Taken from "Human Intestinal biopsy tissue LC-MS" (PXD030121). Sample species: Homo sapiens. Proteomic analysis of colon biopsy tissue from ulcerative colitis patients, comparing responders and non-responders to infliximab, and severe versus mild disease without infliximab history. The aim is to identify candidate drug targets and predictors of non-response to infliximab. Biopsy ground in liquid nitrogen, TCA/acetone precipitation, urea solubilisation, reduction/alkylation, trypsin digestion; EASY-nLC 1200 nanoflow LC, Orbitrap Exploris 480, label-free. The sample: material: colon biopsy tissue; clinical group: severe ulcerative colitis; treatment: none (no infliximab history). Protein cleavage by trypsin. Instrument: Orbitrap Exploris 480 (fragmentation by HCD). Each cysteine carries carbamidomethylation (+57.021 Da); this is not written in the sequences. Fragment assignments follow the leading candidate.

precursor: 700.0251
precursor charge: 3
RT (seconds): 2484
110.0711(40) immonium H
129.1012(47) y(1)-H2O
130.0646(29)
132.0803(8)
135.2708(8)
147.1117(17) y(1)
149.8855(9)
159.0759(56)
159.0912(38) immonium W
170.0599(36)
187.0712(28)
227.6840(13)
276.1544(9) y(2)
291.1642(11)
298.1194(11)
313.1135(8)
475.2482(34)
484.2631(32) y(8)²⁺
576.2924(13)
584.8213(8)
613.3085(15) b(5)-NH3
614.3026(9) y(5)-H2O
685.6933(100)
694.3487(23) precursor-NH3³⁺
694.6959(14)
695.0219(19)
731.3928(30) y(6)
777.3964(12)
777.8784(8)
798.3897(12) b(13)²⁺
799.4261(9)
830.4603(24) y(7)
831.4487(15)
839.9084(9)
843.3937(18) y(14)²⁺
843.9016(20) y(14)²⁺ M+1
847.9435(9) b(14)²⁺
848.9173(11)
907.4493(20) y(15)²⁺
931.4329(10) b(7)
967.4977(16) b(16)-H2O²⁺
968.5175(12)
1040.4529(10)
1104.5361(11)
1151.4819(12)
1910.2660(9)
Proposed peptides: {"K[Carbamyl]IKGCWDSIHVVEVQEK": 0.85}
Modifications: carbamylation on K1
Formula: C92H148N26O28S
Intensity explained: 43%
Bond coverage: 10 of 16
Protein: F-actin-capping protein subunit beta (CAPZB, P47756)
Measured neutral mass: 2097.053 Da
Order not shown by the fragments: K1-I2, G4-D7, S8-I9, V12-E13